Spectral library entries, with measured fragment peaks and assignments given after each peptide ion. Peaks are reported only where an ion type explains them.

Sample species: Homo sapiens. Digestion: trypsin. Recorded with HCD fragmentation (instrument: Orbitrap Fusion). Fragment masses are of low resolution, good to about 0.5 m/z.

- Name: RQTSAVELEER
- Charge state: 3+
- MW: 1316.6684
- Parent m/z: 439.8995
129.17 <64> <a1+>
143.21 <9> <b2++>
158.14 <12> <y1-NH3+>
175.12 <41> <y1+>
286.16 <7> <y2-H2O+>
287.21 <9> <y2-NH3+>
304.24 <44> <y2+>
386.27 <9> <b3+>
433.19 <40> <y3+>
473.23 <23> <b4+>
544.33 <100> <b5+>
545.37 <25> <b5+ iso1>
546.33 <54> <y4+>
547.30 <15> <y4+ iso1>
643.48 <28> <b6+>
644.40 <12> <b6+ iso1>
675.37 <68> <y5+>
676.37 <23> <y5+ iso1>
772.51 <15> <b7+>
773.48 <7> <b7+ iso1>
774.44 <10> <y6+>
END
Posterior probability: 99%

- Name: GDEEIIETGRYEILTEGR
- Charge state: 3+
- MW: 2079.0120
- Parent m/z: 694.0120
145.03 <6> <a2+>
172.94 <12> <b2+>
175.09 <6> <y1+>
215.09 <6> <y2-NH3+>
232.11 <6> <y2+>
284.14 <4> <b3-H2O+>
302.12 <13> <b3+>
431.05 <12> <b4+>
462.13 <6> <y4+>
575.33 <6> <y5+>
597.31 <7> <y10++>
648.04 <20> <y11++>
688.41 <10> <y6+>
712.61 <46> <y12++>
769.24 <100> <y13++>
825.43 <21> <y14++>
869.39 <4> <b8-H2O+>
889.81 <11> <y15++>
954.63 <4> <y16++>
980.51 <5> <y8+>
1392.52 <4> <b12+>
END
Posterior probability: 99%